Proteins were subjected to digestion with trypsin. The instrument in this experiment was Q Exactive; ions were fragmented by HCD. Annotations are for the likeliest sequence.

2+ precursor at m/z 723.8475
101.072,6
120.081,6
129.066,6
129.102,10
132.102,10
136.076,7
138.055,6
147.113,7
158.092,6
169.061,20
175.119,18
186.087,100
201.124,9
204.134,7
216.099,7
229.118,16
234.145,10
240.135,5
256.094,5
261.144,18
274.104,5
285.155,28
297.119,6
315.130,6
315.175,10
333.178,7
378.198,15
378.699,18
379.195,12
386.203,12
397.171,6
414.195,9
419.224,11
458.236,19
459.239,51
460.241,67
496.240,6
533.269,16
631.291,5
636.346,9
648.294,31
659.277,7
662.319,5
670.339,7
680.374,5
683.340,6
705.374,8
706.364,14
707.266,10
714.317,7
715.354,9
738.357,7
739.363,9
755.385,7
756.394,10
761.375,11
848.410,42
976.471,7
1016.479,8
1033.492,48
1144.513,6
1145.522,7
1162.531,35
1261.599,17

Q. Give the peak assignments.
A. {"147.113": "y1", "234.145": "y2", "419.224": "y4", "533.269": "y5", "648.294": "y6", "761.375": "y7", "848.410": "y8", "976.471": "y9", "1033.492": "y10", "1162.531": "y11", "1261.599": "y12", "186.087": "b2", "285.155": "b3", "414.195": "b4", "129.102": "y1-H2O", "1144.513": "y11-H2O", "169.061": "b2-NH3", "397.171": "b4-NH3", "158.092": "a2", "386.203": "a4", "201.124": "internal SI", "216.099": "internal QS", "229.118": "internal VE", "297.119": "internal EGQ-H2O", "315.130": "internal EGQ", "101.072": "imm(Q)", "1145.522": "y11-H2O iso1"}

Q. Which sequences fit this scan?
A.
1) GQVEGQSIDNGQSK | very high, 99%

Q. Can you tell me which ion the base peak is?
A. The peak at m/z 186.087 comes from b2, that is, the first 2 residues (GQ), charge 1+.

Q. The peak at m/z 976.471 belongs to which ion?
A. mz=976.471; ion=y9; description=the last 9 residues (QSIDNGQSK), charge 1+

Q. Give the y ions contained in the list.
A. y1, y2, y4, y5, y6, y7, y8, y9, y10, y11 and y12.